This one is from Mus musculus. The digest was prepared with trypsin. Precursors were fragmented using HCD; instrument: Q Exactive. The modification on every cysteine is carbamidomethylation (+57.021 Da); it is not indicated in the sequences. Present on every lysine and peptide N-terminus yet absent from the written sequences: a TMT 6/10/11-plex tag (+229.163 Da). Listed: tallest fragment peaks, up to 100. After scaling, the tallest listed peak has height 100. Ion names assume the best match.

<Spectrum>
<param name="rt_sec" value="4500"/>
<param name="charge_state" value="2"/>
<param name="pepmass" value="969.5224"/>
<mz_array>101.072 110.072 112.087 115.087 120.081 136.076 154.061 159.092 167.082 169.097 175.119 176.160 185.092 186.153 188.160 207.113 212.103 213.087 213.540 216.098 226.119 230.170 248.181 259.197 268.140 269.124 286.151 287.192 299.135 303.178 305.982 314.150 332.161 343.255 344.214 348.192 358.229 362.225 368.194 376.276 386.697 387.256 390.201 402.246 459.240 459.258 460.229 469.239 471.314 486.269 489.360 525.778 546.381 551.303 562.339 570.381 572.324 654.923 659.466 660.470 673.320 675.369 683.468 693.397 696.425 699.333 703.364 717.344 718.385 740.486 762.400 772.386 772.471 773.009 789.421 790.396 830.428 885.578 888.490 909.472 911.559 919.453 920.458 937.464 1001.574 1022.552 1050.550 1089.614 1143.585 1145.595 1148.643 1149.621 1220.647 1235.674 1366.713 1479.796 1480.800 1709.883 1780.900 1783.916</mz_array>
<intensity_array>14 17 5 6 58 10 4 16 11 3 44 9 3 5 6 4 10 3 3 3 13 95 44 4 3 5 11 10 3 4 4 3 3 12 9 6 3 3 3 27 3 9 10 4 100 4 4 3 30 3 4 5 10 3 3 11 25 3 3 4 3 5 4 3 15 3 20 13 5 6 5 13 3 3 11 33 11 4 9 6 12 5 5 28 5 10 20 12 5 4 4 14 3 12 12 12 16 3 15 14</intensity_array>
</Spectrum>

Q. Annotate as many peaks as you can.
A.
* 175.119 = y1 +R
* 303.178 = y2 +Q
* 402.246 = y3 +V
* 718.385 = y6 +SQT
* 789.421 = y7 +A
* 888.490 = y8 +V
* 1001.574 = y9 +L
* 1148.643 = y10 +F
* 1235.674 = y11 +S
* 1366.713 = y12 +M
* 1479.796 = y13 +L
* 287.192 = b1 +G
* 344.214 = b2 +G
* 459.240 = b3 +D
* 572.324 = b4 +L
* 703.364 = b5 +M
* 790.396 = b6 +S
* 937.464 = b7 +F
* 1050.550 = b8 +L
* 1149.621 = b9 +V
* 1220.647 = b10 +A
* 286.151 = y2-NH3
* 486.269 = y4-NH3
* 772.386 = b6-H2O
* 919.453 = b7-H2O
* 259.197 = a1
* 675.369 = a5
* 762.400 = a6
* 909.472 = a7
* 1022.552 = a8
* 216.098 = internal SQ
* 348.192 = internal SFL
* 101.072 = Q immonium
* 112.087 = R-NH3 immonium
* 120.081 = F immonium
* 230.170 = tag ion
* 920.458 = b7-H2O 13C
* 1480.800 = y13 13C

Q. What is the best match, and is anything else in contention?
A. GGDLMSFLVASQTVQR (almost certain, 99%)

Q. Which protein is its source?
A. Mitochondrial potassium channel ATP-binding subunit (Abcb8, Q9CXJ4), residues 390 to 405.